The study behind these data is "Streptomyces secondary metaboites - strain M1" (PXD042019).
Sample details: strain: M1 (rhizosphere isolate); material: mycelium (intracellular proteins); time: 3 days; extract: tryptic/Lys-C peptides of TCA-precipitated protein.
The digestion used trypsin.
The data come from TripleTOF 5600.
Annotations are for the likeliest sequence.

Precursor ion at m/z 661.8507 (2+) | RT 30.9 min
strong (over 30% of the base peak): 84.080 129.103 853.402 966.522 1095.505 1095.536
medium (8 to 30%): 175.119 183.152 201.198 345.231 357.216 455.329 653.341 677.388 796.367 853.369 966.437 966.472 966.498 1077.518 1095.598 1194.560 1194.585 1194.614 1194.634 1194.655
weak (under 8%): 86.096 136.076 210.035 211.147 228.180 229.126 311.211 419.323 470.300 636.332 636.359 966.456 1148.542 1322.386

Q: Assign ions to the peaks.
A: 175.119 y(1), 345.231 y(3), 636.359 y(5), 796.367 y(6), 853.402 y(7), 966.472 y(8), 1095.536 y(9), 1194.585 y(10), 357.216 b(3), 470.300 b(4), 1077.518 y(9)-18, 211.147 b(2)-17, 653.341 parent-17(2+), 84.080 immonium K-17, 86.096 immonium L/I, 136.076 immonium Y

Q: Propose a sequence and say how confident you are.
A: {"KVEIGC(cam)YQGIR": 0.99}

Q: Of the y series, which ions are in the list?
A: y1, y3, y5, y6, y7, y8, y9 and y10.

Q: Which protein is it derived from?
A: Small ribosomal subunit protein uS13 (rpsM, A0ABM9GRA0), residues 81 to 91.

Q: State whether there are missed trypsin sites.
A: The number of missed sites is 1: after K1.